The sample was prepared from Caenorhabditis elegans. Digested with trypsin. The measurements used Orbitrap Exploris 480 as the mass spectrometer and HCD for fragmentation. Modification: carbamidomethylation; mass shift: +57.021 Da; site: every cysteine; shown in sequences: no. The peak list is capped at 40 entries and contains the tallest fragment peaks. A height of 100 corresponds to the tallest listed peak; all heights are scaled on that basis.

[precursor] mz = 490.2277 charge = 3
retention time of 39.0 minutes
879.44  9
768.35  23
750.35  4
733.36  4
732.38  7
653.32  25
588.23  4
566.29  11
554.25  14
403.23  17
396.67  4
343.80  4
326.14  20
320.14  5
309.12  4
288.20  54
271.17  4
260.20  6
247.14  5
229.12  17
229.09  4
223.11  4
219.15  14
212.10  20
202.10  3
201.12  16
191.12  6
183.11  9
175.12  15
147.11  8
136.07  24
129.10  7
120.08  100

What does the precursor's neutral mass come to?
1467.661 Da, which is the difference m/z − 1.00728 multiplied by 3.

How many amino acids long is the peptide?
12 amino acid residues.

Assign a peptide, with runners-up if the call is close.
LDPNNFDSYDIR
Confidence: 0.99

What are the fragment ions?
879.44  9 [none]
768.35  23 [y6]
750.35  4 [none]
733.36  4 [none]
732.38  7 [none]
653.32  25 [y5]
588.23  4 [none]
566.29  11 [y4]
554.25  14 [b5]
403.23  17 [y3]
396.67  4 [none]
343.80  4 [none]
326.14  20 [int. PNN]
320.14  5 [none]
309.12  4 [none]
288.20  54 [y2]
271.17  4 [y2-NH3]
260.20  6 [none]
247.14  5 [none]
229.12  17 [b2]
229.09  4 [int. NN]
223.11  4 [none]
219.15  14 [none]
212.10  20 [int. PN]
202.10  3 [none]
201.12  16 [a2]
191.12  6 [none]
183.11  9 [none]
175.12  15 [y1]
147.11  8 [none]
136.07  24 [imm Y]
129.10  7 [none]
120.08  100 [imm F]

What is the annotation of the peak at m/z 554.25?
For m/z 554.25, the assignment is b5: the first 5 residues (LDPNN), charge 1+.